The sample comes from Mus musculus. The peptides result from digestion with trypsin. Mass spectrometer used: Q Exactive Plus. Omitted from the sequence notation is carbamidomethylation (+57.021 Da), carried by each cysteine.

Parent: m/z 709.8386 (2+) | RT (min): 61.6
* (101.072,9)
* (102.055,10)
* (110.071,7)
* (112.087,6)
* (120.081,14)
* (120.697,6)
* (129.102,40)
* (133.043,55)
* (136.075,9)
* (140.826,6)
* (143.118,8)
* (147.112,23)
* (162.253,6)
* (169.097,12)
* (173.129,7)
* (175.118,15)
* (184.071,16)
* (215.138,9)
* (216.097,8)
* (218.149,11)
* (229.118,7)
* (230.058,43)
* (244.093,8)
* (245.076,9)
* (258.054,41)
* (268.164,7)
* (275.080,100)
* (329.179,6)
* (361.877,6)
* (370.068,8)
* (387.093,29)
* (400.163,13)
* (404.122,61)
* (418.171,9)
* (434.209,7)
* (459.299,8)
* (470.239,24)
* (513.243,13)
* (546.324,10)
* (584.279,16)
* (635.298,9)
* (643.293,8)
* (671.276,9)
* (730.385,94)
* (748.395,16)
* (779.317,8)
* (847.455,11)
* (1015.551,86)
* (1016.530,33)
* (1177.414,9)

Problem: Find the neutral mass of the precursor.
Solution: 1417.663 Da, calculated as (m/z − 1.00728) × 2.

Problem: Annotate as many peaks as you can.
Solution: 147.112 -> y1, 218.149 -> y2, 546.324 -> y5, 748.395 -> y6, 847.455 -> y7, 1015.551 -> y9, 275.080 -> b2, 404.122 -> b3, 671.276 -> b6, 129.102 -> y1-H2O, 730.385 -> y6-H2O, 258.054 -> b2-NH3, 387.093 -> b3-NH3, 133.043 -> a1, 169.097 -> int PA, 216.097 -> int SQ, 244.093 -> int NE, 268.164 -> int PAV, 329.179 -> int SQL, 400.163 -> int W(+15.99)SQ-H2O, 418.171 -> int W(+15.99)SQ, 470.239 -> int PAVW(+15.99), 101.072 -> immonium Q, 102.055 -> immonium E

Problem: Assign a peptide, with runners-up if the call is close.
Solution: CNEPAVW(+15.99)SQLAK, probability 0.90

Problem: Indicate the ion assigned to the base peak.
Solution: The annotation at m/z 275.080 is b2, which stands for the first 2 residues (CN), charge 1+.